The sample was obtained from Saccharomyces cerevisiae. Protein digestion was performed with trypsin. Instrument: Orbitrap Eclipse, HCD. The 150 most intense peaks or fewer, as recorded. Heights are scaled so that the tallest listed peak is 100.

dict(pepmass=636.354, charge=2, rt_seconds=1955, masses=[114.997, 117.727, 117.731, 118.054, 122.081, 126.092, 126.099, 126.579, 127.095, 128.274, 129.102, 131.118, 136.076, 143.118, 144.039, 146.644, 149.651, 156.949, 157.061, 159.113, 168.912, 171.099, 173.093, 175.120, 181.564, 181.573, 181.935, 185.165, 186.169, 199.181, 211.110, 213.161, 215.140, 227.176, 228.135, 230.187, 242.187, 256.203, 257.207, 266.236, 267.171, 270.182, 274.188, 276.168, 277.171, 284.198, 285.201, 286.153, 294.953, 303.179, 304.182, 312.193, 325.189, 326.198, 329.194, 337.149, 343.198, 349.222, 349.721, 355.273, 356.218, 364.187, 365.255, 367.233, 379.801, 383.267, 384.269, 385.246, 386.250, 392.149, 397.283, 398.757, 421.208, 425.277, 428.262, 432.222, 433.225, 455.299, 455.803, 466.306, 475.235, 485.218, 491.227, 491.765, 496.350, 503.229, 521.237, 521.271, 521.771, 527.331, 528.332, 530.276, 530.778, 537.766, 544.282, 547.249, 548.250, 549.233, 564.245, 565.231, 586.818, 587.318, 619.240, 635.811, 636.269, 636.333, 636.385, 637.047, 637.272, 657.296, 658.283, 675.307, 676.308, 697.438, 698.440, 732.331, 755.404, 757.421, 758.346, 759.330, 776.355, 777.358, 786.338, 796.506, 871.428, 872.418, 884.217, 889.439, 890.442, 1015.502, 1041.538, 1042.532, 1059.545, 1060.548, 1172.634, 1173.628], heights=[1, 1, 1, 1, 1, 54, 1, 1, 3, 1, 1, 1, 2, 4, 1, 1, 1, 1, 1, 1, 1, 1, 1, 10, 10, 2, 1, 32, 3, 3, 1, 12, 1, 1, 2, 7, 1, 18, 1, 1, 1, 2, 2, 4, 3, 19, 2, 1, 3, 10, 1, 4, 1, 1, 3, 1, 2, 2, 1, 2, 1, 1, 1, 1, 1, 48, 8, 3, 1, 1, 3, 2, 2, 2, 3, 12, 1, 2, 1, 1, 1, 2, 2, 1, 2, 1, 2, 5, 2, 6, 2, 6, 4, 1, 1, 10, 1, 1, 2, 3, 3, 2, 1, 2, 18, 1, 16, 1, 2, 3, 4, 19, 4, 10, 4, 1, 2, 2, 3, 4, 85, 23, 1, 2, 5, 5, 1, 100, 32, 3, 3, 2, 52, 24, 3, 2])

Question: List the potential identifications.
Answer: VLK[Acetyl]LTQDEQR
Estimated probability: 99%

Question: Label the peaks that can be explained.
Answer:
175.120 → y1 +R
303.179 → y2 +Q
432.222 → y3 +E
547.249 → y4 +D
675.307 → y5 +Q
776.355 → y6 +T
889.439 → y7 +L
1059.545 → y8 +K[Acetyl]
530.276 → y8^2+
1172.634 → y9 +L
586.818 → y9^2+
213.161 → b2 +VL
383.267 → b3 +K[Acetyl]
496.350 → b4 +L
286.153 → y2-NH3
657.296 → y5-H2O
658.283 → y5-NH3
758.346 → y6-H2O
759.330 → y6-NH3
871.428 → y7-H2O
872.418 → y7-NH3
1041.538 → y8-H2O
521.271 → y8-H2O^2+
365.255 → b3-H2O
185.165 → a2
355.273 → a3
215.140 → internal LT
256.203 → internal LK[Acetyl]-CO
284.198 → internal LK[Acetyl]
325.189 → internal LTQ-H2O
343.198 → internal LTQ
367.233 → internal K[Acetyl]LT-H2O
385.246 → internal K[Acetyl]LT
397.283 → internal LK[Acetyl]L
126.092 → imm(K(ac)-NH3)
143.118 → imm(K(ac))
127.095 → imm(K(ac)-NH3) iso1
186.169 → a2 iso1
257.207 → internal LK[Acetyl]-CO iso1
285.201 → internal LK[Acetyl] iso1
304.182 → y2 iso1
384.269 → b3 iso1
386.250 → internal K[Acetyl]LT iso1
433.225 → y3 iso1
521.771 → y8-H2O^2+ iso1
530.778 → y8^2+ iso1
548.250 → y4 iso1
587.318 → y9^2+ iso1
676.308 → y5 iso1
777.358 → y6 iso1
890.442 → y7 iso1
1042.532 → y8-H2O iso1
1060.548 → y8 iso1
1173.628 → y9 iso1

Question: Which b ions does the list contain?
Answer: b2, b3 and b4.